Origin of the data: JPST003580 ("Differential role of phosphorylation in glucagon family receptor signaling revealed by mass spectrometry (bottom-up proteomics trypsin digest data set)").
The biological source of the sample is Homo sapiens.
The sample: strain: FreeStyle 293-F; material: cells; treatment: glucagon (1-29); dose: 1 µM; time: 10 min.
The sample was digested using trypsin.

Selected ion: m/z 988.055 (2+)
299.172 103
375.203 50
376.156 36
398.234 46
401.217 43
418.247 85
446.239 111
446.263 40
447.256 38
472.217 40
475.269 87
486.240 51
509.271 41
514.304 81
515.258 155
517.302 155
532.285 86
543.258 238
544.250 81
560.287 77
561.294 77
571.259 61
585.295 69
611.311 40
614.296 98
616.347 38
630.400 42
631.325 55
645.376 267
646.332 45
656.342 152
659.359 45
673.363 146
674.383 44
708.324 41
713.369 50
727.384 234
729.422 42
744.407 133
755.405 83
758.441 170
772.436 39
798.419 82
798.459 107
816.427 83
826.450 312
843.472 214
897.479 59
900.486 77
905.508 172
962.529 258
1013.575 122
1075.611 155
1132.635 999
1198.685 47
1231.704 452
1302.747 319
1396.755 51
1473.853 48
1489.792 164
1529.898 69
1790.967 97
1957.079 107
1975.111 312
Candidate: LANFGGLAVGLGFGALAEVAK
Estimated confidence: confident, 99%
Mods: none | Chemical formula: C92H147N23O25 | Intensity explained: 72% | Backbone bonds with an ion: 13 of 20 | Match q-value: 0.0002 | From protein: Atypical kinase COQ8A, mitochondrial (COQ8A, Q8NI60) | Protein positions: 214-234 | Organism: Homo sapiens | Residues the ladder does not order: L1-A2, G14-L16, E18-K21
Assigned peaks: b3 (299.172), int(FGGL) (375.203), a4 (418.247), b4 (446.239), y4 (446.263), b5-17 (486.240), y5 (517.302), a6 (532.285), b6-17 (543.258), b6 (560.287), y13(2+) (616.347), a7 (645.376), b7-17 (656.342), b7 (673.363), b8-17 (727.384), b8 (744.407), y8 (758.441), b9-17 (826.450), b9 (843.472), b10 (900.486), y9 (905.508), y10 (962.529), b11 (1013.575), y11 (1075.611), y12 (1132.635), y13 (1231.704), y14 (1302.747), y17 (1529.898), y19 (1790.967), parent (1975.111)